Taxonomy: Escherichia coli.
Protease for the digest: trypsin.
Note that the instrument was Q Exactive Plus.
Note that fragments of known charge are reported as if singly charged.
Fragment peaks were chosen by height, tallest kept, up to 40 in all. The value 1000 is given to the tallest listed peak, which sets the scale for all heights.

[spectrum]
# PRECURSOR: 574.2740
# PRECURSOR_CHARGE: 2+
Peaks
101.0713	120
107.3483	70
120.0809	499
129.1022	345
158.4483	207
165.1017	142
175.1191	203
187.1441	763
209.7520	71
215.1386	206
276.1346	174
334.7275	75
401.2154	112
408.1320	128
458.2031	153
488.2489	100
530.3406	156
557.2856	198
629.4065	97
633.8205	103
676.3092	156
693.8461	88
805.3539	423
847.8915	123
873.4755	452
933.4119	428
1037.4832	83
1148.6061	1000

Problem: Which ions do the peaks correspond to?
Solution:
y1	175.1191
y3	401.2154
y4	488.2489
y6	676.3092
y7	805.3539
y8	933.4119
b2	215.1386
y8-H2O++	458.2031
a2	187.1441
Imm-Q	101.0713

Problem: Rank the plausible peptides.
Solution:
* TLQEGMSPER, probability 99%